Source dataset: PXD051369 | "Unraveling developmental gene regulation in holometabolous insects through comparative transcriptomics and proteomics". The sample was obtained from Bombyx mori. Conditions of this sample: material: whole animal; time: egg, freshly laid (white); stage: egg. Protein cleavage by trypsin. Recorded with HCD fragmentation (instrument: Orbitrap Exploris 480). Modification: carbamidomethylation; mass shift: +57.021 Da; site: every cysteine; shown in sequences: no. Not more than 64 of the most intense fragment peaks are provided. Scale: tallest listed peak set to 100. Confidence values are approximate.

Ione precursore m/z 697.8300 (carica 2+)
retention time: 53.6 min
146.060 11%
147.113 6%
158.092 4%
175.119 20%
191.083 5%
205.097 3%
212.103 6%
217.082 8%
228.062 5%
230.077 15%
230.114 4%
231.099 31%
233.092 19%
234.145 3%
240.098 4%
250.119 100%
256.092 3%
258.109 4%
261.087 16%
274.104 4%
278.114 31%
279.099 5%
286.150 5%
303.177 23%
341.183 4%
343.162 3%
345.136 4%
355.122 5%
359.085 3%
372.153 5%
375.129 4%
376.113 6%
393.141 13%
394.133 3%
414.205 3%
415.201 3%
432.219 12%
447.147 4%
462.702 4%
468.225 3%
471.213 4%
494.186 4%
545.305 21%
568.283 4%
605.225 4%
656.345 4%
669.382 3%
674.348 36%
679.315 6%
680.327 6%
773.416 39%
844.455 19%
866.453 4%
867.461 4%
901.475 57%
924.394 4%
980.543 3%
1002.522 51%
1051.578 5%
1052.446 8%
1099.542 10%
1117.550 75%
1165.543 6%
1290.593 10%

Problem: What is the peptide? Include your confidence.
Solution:
- NYDTGAVEIEQR [99%]

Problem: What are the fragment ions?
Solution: 175.119: y1, 303.177: y2, 432.219: y3, 545.305: y4, 674.348: y5, 773.416: y6, 844.455: y7, 901.475: y8, 1002.522: y9, 1117.550: y10, 278.114: b2, 393.141: b3, 494.186: b4, 158.092: y1-NH3, 286.150: y2-NH3, 414.205: y3-H2O, 1099.542: y10-H2O, 261.087: b2-NH3, 375.129: b3-H2O, 376.113: b3-NH3, 605.225: b6-NH3, 250.119: a2, 212.103: internal TGA-H2O, 217.082: internal DT, 230.114: internal TGA, 240.098: internal EQ-H2O, 256.092: internal DTG-H2O, 258.109: internal EQ, 274.104: internal DTG, 279.099: internal YD

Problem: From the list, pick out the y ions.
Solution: y1, y2, y3, y4, y5, y6, y7, y8, y9 and y10.